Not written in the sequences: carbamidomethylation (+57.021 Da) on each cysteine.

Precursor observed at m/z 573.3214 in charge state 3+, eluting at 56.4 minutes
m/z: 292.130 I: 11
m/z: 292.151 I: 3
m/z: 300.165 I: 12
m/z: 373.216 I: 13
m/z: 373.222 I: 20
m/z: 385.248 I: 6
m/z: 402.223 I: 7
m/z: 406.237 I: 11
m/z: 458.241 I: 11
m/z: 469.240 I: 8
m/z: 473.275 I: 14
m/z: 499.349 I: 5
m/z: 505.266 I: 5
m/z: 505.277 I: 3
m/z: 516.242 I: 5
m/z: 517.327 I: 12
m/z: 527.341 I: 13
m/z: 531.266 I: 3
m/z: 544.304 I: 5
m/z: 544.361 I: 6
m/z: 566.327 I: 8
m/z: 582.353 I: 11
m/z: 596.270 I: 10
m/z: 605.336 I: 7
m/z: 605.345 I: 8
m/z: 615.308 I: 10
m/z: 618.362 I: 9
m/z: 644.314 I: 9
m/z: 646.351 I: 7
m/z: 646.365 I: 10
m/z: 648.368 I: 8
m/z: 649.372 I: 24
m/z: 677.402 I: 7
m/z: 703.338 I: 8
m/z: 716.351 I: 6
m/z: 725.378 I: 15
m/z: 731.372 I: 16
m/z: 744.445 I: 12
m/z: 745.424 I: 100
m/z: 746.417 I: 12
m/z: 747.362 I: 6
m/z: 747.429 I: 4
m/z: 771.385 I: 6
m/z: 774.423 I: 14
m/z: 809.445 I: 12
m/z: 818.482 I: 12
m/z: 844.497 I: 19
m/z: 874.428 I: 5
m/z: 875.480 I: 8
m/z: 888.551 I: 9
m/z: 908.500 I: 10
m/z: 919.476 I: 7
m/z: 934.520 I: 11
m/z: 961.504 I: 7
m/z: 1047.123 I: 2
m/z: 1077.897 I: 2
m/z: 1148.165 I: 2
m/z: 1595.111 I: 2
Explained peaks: 517.33 (y(5)); 648.37 (y(6) +M); 373.22 (y(7)++ +P); 844.50 (y(8) +V); 646.35 (b(6)); 745.42 (b(7) +V); 458.24 (b(4)-H2O); 516.24 (b(5)-NH3)
Top hit: IQYAGLVEVPMGVTIK, 0.90
Precursor mass error: -3.5 ppm
Cleavages seen: 6 of 15
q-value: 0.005
Neutral mass: 1716.942 Da

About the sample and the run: Species: Candidatus Lokiarchaeum ossiferum. The study asks which proteins interact with the archaeal actin homologue (Lokiactin) in the Asgard archaeon Candidatus Lokiarchaeum ossiferum, as part of work on actin-dependent protrusion dynamics and crawling motility. Formaldehyde-crosslinked enrichment cultures were lysed, and Lokiactin complexes were immunoprecipitated with an anti-Lokiactin antibody, with IgG beads as the negative control, in replicate pull-downs. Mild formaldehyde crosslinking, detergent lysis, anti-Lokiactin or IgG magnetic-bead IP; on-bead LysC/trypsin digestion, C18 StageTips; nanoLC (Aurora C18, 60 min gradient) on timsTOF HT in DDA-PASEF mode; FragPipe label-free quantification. Conditions of this sample: material: formaldehyde-crosslinked cell lysate; treatment: IgG beads (control); extract: immunoprecipitation, on-bead digest. Protein cleavage by trypsin. Data acquired on timsTOF HT.